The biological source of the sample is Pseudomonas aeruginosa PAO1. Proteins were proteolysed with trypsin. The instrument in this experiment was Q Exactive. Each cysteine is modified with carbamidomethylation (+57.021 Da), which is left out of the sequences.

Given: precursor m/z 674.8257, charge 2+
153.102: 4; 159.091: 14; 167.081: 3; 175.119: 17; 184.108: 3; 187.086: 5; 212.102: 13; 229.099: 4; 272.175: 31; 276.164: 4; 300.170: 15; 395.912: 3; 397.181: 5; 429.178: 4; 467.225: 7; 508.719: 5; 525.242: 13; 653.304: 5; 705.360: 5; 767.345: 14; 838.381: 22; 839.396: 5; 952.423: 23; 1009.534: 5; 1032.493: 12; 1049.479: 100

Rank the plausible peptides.
IWPNANWYER
ID confidence: 0.99

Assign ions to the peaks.
1049.479 y8, 272.175 a2, 952.423 y7, 838.381 y6, 175.119 y1, 300.170 b2, 767.345 y5, 159.091 imm(W), 525.242 y8 2+, 212.102 int. PN, 467.225 y3, 653.304 y4, 397.181 int. PNAN, 184.108 int. PN-CO

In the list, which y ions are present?
y1, y3, y4, y5, y6, y7 and y8.

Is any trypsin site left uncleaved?
It has none.

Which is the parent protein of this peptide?
NADH-quinone oxidoreductase subunit C/D (nuoC, Q9I0J9), residues 124 to 133.

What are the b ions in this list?
b2.